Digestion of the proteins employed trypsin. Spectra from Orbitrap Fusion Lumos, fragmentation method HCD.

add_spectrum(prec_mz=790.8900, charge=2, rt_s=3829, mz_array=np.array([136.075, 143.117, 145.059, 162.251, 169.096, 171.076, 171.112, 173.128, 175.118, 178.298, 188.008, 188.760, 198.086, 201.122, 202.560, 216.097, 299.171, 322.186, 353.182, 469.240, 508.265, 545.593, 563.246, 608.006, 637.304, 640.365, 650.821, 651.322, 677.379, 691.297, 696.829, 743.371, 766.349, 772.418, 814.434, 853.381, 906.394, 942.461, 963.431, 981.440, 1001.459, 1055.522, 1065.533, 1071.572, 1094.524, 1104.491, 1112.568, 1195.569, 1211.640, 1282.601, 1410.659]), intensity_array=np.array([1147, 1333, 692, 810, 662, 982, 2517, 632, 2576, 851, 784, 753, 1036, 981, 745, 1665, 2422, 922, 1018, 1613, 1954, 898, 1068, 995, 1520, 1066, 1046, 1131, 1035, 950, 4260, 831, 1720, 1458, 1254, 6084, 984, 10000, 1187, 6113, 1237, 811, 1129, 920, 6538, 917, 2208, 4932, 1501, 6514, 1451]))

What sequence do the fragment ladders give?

The precursor at m/z 790.8900, charge 2+, has a neutral mass of 1579.765 Da.

y ladder, starting at 19.018 for water plus a proton, read from the C-terminus:
y1 175.118: +156.100 = R
y2 322.186: +147.068 = F
y3 508.265: +186.079 = W
y4 637.304: +129.039 = E
y5 766.349: +129.045 = E
y6 853.381: +87.032 = S
y7 981.440: +128.059 = Q
y8 1094.524: +113.084 = L/I
y9 1195.569: +101.045 = T
y10 1282.601: +87.032 = S
y11 1410.659: +128.058 = Q
Between the last y ion and the whole peptide (MH+): 170.11 = maybe A + V, or G + L/I; order not shown

The b-ion series, read from the N-terminus, with a start of 1.007 (one proton):
b2 171.112: +170.105 = maybe A + V, or G + L/I; order not shown
b3 299.171: +128.059 = Q

So far the sequence reads [gap 170.105]QSTLQSEEWFR, with masses in place of the unread parts. Any L could be I.

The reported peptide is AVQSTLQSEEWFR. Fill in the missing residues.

- AV: calculated 170.106, observed 170.105
Whole peptide: calculated 1579.763 Da, measured 1579.765.

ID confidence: firm
Marked peaks: 143.117 a2, 171.112 b2, 175.118 y1, 198.086 QS-H2O internal, 216.097 QS internal, 299.171 b3, 322.186 y2, 469.240 b5-H2O, 508.265 y3, 637.304 y4, 696.829 y11-H2O(2+), 766.349 y5, 853.381 y6, 963.431 y7-H2O, 981.440 y7, 1094.524 y8, 1195.569 y9, 1282.601 y10, 1410.659 y11